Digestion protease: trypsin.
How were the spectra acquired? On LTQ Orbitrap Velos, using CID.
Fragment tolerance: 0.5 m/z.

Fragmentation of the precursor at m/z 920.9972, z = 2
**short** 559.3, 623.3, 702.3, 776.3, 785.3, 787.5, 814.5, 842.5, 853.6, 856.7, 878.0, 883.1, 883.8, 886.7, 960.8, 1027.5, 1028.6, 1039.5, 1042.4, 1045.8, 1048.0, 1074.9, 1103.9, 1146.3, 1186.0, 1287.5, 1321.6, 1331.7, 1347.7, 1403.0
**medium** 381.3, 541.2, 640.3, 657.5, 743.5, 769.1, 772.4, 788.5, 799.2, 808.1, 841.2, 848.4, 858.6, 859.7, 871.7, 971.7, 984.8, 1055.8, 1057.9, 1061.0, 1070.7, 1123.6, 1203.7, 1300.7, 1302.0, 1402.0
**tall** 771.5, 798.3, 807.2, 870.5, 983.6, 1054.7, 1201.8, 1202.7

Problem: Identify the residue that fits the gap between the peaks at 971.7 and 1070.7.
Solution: Observed difference: 99.0. Matching residue: valine (V). Residue mass: 99.1.

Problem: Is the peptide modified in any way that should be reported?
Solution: None.

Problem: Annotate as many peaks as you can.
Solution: y3 +SFK = 381.3; y5 +YI = 657.5; y6 +N = 771.5; y7 +V = 870.5; y8 +L = 983.6; y9 +A = 1054.7; y10 +F = 1201.8; y11 +V = 1300.7; y12 +T = 1402.0; y14²⁺ +PN = 807.2; b5 = 541.2; b6 +V = 640.3; b7 +F = 787.5; b8 +A = 858.6; b9 +L = 971.7; b10 +V = 1070.7; b12 +NY = 1347.7; y7-NH3 = 853.6; y14-H2O²⁺ = 798.3; b6-NH3 = 623.3; y6 isotope = 772.4; y7 isotope = 871.7; y8 isotope = 984.8; y9 isotope = 1055.8; y10 isotope = 1202.7; y12 isotope = 1403.0

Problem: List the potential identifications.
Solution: LDPNTVFALVNYISFK
ID confidence: 99%

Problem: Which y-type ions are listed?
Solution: y3, y5, y6, y7, y8, y9, y10, y11, y12 and y14.

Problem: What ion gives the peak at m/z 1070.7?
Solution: The peak at m/z 1070.7 is assigned to b10, which represents the first 10 residues (LDPNTVFALV), charge 1+.

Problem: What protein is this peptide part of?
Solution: Alpha-1-antiproteinase (SERPINA1, P34955, Bos taurus), residues 198 to 213.